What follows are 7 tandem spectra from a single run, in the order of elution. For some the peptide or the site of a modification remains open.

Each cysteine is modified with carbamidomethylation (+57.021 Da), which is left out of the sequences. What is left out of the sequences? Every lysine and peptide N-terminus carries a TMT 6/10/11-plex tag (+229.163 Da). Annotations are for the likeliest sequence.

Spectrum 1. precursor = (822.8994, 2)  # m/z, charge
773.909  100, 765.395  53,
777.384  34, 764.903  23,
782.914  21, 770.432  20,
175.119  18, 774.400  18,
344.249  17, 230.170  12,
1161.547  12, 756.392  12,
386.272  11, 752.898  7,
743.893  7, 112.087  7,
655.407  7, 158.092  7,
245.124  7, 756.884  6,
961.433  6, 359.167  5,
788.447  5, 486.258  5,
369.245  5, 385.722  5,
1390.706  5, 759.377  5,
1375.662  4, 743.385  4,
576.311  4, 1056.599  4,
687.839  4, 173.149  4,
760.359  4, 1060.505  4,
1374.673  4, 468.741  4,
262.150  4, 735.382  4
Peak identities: R-NH3 immonium at 112.087, y1-NH3 at 158.092, y1 at 175.119, cleaved tag at 230.170, y2-NH3 at 245.124, y2 at 262.150, y3-NH3 at 359.167, b1 at 386.272, b7-H3PO4++ at 486.258, y5 at 576.311, b4-H3PO4 at 655.407, y7-H2O at 759.377, y7-NH3 at 760.359, b5-H3PO4 at 770.432, precursor-H3PO4++ at 773.909, y7 at 777.384, y9-H3PO4 at 961.433, y10-H3PO4 at 1060.505, y11-H3PO4 at 1161.547
Best hit: RTVS[+79.9663]DNSLSNSR [almost certain, 98%]
Monoisotopic mass: 1643.7831 Da

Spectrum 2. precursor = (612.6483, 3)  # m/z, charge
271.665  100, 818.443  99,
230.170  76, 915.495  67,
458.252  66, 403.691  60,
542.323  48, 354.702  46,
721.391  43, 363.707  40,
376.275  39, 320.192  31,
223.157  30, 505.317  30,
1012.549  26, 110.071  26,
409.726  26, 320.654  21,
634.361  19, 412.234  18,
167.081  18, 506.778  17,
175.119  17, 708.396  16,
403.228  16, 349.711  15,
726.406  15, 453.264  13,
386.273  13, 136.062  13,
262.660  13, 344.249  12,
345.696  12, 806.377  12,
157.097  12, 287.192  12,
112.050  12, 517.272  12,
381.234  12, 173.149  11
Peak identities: cleaved tag at 230.170, b3-H3PO4++ at 271.665, b4-H3PO4++ at 320.192, b3++ at 320.654, b5-H3PO4++ at 363.707, y1 at 376.275, b1 at 386.273, b5-H2O++ at 403.691, y5++ at 409.726, b6-H3PO4++ at 412.234, y6++ at 458.252, y2 at 505.317, y7++ at 506.778, b3-H3PO4 at 542.323, y3 at 634.361, y4 at 721.391, b5-H3PO4 at 726.406, b5-H2O at 806.377, y5 at 818.443, y6 at 915.495, y7 at 1012.549
Best hit: RSS[+79.9663]PSPPPSEEK [highly likely, 90%] or RS[+79.9663]SPSPPPSEEK [less likely, 10%]
The fragments leave the site open.
Monoisotopic mass: 1834.9232 Da

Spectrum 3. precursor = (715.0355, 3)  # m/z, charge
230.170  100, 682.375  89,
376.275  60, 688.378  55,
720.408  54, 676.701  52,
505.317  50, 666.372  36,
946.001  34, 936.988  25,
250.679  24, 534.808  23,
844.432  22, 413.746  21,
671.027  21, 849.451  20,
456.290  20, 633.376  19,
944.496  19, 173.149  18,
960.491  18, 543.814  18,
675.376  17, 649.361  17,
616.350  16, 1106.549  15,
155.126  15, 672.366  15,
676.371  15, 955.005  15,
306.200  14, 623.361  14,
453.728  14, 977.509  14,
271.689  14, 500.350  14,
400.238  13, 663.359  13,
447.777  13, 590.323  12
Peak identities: cleaved tag at 230.170, b2++ at 271.689, b3-H3PO4++ at 306.200, y1 at 376.275, b5-H3PO4++ at 413.746, b5-H2O++ at 453.728, y2 at 505.317, b7-H3PO4++ at 534.808, y3-NH3 at 616.350, y3 at 633.376, b9-H3PO4++ at 663.359, precursor-H3PO4+++ at 682.375, y4 at 720.408, y5 at 849.451, y6-NH3 at 960.491, y6 at 977.509, y7 at 1106.549
Best hit: RRS[+79.9663]QSIEQESQEK [more likely than not, 75%] or RRSQS[+79.9663]IEQESQEK [less likely, 20%]
The fragments leave the site open.

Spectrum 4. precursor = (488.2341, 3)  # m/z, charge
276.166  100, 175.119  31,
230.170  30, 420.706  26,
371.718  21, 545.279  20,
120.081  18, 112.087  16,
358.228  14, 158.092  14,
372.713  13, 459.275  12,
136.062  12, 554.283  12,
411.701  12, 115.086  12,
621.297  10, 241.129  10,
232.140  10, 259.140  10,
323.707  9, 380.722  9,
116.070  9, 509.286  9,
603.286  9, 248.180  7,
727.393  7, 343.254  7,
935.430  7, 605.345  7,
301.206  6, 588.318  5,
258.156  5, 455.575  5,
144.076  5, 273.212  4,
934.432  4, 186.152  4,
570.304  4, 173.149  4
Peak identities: R-NH3 immonium at 112.087, F immonium at 120.081, y1-NH3 at 158.092, y1 at 175.119, cleaved tag at 230.170, y2-H2O at 258.156, y2-NH3 at 259.140, a1 at 273.212, y2 at 276.166, b1 at 301.206, b2 at 358.228, b5++ at 372.713, precursor-H3PO4+++ at 455.575, a3 at 459.275, b8-H3PO4++ at 545.279, b4-H2O at 570.304, b4 at 588.318, y5-H3PO4 at 621.297, b5-NH3 at 727.393
Best hit: AGETRFT[+79.9663]DTR [almost certain, 98%]
Monoisotopic mass: 1461.6816 Da

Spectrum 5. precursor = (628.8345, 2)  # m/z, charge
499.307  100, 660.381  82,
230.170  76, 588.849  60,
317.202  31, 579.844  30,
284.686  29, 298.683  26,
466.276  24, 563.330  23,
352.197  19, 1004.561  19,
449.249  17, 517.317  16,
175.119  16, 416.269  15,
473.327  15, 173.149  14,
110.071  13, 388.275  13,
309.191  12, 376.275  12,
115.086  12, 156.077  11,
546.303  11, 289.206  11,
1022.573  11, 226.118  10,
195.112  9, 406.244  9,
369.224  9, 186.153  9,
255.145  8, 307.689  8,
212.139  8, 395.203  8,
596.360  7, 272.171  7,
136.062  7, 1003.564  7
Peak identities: y1 at 175.119, internal PP at 195.112, cleaved tag at 230.170, y2-NH3 at 255.145, y2 at 272.171, a1 at 289.206, b1 at 317.202, y3-NH3 at 352.197, y3 at 369.224, a2 at 388.275, b2 at 416.269, y4-NH3 at 449.249, y4 at 466.276, b3-H3PO4 at 499.307, y5-NH3 at 546.303, y5 at 563.330, precursor-H3PO4++ at 579.844, b4-H3PO4 at 596.360, y6 at 660.381
Best hit: SVT[+79.9663]PPPPPR [almost certain, 99%]
Monoisotopic mass: 1255.6529 Da

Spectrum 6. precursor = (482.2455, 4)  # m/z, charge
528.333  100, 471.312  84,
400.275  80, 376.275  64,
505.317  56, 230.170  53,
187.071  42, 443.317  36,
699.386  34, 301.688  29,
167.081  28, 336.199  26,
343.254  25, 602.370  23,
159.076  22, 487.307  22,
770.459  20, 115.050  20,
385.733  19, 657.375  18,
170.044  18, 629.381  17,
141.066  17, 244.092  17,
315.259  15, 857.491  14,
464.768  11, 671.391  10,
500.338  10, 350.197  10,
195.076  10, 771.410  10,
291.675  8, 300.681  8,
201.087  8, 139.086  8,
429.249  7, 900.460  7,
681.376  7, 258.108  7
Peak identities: internal GG at 115.050, internal AS-H2O at 141.066, internal AS at 159.076, internal GE at 187.071, internal EA at 201.087, cleaved tag at 230.170, internal GEG at 244.092, internal AGE at 258.108, y3++ at 301.688, a1 at 315.259, y4-H3PO4++ at 336.199, b1 at 343.254, y1 at 376.275, y5-H3PO4++ at 385.733, b2 at 400.275, y6-H3PO4++ at 429.249, a3 at 443.317, y7-H3PO4++ at 464.768, b3 at 471.312, y2-H2O at 487.307, a4 at 500.338, y2 at 505.317, b4 at 528.333, y3 at 602.370, a5 at 629.381, b5 at 657.375, y4-H3PO4 at 671.391, y5-H3PO4 at 770.459, y6-H3PO4 at 857.491, b8 at 900.460
Best hit: LGAGEGGEASVS[+79.9663]PEK [almost certain, 99%]
Monoisotopic mass: 1924.9549 Da

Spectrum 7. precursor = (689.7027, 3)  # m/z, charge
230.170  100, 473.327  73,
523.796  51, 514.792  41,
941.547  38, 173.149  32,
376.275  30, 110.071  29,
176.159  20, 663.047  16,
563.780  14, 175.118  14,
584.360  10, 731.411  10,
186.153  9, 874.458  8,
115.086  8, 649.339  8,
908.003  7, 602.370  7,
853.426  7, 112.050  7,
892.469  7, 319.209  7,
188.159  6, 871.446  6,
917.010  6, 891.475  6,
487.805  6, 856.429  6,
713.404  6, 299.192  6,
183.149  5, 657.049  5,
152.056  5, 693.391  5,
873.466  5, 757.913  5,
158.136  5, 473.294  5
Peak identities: cleaved tag at 230.170, y1 at 376.275, y2 at 473.327, b5-H3PO4++ at 514.792, b5++ at 563.780, y3-H2O at 584.360, y3 at 602.370, precursor-H3PO4+++ at 657.049, y4-H2O at 713.404, y4 at 731.411, y6 at 941.547
Best hit: S[+79.9663]EQKDPLEEPK [almost certain, 99%]
Monoisotopic mass: 2066.0905 Da

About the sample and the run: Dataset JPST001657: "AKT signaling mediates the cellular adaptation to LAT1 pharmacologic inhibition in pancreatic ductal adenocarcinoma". Organism: Homo sapiens. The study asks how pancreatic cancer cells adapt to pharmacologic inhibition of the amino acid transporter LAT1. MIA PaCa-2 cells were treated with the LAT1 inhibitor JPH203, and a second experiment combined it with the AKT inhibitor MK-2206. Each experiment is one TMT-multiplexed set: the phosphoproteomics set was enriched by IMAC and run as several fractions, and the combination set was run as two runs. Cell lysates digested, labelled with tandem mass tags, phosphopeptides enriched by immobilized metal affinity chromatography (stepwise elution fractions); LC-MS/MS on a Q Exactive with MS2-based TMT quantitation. The proteins had been digested by trypsin. Data were collected on Q Exactive.